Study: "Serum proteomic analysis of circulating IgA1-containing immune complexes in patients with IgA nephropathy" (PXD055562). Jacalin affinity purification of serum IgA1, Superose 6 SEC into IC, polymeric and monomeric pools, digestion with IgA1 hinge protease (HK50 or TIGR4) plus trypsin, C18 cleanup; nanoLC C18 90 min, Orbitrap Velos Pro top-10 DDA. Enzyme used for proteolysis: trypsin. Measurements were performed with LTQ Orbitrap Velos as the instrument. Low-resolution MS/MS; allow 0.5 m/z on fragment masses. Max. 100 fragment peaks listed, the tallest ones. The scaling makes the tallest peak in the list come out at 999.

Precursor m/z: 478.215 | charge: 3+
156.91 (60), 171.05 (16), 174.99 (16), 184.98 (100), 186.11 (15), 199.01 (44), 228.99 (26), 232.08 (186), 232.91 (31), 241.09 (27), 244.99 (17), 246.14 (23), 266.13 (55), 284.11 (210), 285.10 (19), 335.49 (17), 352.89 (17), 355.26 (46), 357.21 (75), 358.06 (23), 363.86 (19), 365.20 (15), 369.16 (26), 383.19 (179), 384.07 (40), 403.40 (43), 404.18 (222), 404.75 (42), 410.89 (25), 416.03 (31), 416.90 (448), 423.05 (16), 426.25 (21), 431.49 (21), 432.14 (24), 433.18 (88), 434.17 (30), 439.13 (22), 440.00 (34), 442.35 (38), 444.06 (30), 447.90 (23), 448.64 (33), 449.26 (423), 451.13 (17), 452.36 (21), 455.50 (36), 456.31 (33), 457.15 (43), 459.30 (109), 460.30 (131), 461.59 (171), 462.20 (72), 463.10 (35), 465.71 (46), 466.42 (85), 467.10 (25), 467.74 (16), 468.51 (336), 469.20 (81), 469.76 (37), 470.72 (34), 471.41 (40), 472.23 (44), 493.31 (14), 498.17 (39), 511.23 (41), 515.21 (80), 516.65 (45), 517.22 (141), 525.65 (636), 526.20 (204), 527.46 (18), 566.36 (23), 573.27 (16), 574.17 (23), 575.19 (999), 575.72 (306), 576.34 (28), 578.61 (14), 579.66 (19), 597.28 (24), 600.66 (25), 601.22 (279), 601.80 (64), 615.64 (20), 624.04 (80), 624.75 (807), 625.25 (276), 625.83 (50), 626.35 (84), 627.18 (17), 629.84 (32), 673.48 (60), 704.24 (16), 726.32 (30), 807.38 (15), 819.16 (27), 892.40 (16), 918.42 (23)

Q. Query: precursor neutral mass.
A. First m/z − 1.00728, then × 3: 1431.623 Da.

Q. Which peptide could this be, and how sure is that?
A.
#1 SPVVQDCYHGDGR - firm, 99%

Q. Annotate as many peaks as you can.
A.
184.98 → b2
232.08 → y2
266.13 → b3-H2O
284.11 → b3
383.19 → b4
384.07 → b4 isotope
404.18 → y4
416.90 → y11^3+
449.26 → y12^3+
461.59 → y8^2+
511.23 → b5
515.21 → b9^2+
525.65 → y9^2+
575.19 → y10^2+
601.22 → b11^2+
624.75 → y11^2+
704.24 → y6

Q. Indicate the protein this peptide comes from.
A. Apolipoprotein(a) (LPA, P08519), residues 1496 to 1508.